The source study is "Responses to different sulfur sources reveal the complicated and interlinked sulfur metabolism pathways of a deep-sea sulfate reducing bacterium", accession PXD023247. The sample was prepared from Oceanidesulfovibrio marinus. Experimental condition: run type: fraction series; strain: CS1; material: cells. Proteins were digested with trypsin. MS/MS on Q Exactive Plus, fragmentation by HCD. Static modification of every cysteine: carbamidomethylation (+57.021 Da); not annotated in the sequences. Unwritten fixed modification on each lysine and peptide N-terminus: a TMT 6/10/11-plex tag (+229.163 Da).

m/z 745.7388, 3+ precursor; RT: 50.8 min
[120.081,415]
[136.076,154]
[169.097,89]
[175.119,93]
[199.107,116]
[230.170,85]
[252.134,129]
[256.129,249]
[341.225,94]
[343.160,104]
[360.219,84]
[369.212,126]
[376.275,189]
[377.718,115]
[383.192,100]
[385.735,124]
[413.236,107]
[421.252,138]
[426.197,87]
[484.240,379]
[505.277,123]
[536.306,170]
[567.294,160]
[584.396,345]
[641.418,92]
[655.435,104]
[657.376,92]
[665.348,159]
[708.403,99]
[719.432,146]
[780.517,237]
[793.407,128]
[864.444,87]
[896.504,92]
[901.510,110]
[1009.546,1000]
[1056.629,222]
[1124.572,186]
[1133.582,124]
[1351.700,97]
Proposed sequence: IAADGPAAFYQGEIAATIAR
Reliability: weak, 60%
Lower-ranked matches: another sequence or form - weak, 40%
Peak identities: 175.119: y1 +R | 901.510: y9 | 657.376: b5 | 896.504: b8 +PAA | 120.081: immonium F | 136.076: immonium Y | 230.170: intact tag